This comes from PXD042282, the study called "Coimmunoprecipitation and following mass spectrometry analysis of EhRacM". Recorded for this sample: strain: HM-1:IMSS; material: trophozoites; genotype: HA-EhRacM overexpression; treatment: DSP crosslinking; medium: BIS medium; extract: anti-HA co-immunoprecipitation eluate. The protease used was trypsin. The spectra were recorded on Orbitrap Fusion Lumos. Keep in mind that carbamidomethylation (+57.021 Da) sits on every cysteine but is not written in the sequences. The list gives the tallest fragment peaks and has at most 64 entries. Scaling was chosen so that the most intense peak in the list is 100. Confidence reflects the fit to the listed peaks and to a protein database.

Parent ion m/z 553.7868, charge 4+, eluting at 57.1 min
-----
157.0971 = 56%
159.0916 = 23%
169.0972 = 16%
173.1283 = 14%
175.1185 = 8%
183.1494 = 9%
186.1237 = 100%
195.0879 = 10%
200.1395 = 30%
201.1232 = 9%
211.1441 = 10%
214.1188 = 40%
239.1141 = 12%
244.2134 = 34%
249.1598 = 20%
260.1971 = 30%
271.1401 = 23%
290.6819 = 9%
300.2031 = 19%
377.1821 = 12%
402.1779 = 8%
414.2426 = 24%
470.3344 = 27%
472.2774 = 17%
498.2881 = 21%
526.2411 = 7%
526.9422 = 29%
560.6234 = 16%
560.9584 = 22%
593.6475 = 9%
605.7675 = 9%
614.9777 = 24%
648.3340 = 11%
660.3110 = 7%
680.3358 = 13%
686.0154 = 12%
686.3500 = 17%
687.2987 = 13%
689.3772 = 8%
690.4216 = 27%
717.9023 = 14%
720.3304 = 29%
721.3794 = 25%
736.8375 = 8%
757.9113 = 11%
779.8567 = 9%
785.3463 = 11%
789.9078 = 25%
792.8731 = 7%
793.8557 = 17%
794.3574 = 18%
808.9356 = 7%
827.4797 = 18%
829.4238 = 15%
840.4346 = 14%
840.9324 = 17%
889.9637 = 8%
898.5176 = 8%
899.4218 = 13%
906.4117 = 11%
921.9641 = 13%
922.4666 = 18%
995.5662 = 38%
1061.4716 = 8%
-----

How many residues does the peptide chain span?
It contains 20 residues.

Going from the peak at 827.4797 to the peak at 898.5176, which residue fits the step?
Subtraction gives 71.0379, which matches the residue mass of alanine (A) (71.0371).

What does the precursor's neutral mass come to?
2211.118 Da, which is the difference m/z − 1.00728 multiplied by 4.

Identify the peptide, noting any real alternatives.
* GVNVYTHGEM[Oxidation]LPAHGYPLLK	0.99

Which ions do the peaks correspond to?
* 260.1971 = y2+
* 470.3344 = y4+
* 690.4216 = y6+
* 827.4797 = y7+
* 414.2426 = y7++
* 898.5176 = y8+
* 995.5662 = y9+
* 498.2881 = y9++
* 721.3794 = y13++
* 789.9078 = y14++
* 526.9422 = y14+++
* 840.4346 = y15++
* 560.6234 = y15+++
* 921.9641 = y16++
* 614.9777 = y16+++
* 686.0154 = y18+++
* 157.0971 = b2+
* 271.1401 = b3+
* 689.3772 = y13-CH4SO++
* 757.9113 = y14-CH4SO++
* 889.9637 = y16-CH4SO++
* 377.1821 = internal NVY
* 402.1779 = internal YTH
* 526.2411 = internal PAHGY
* 560.9584 = y15+++ 13C
* 686.3500 = y18+++ 13C
* 840.9324 = y15++ 13C
* 922.4666 = y16++ 13C

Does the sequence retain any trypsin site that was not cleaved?
None present.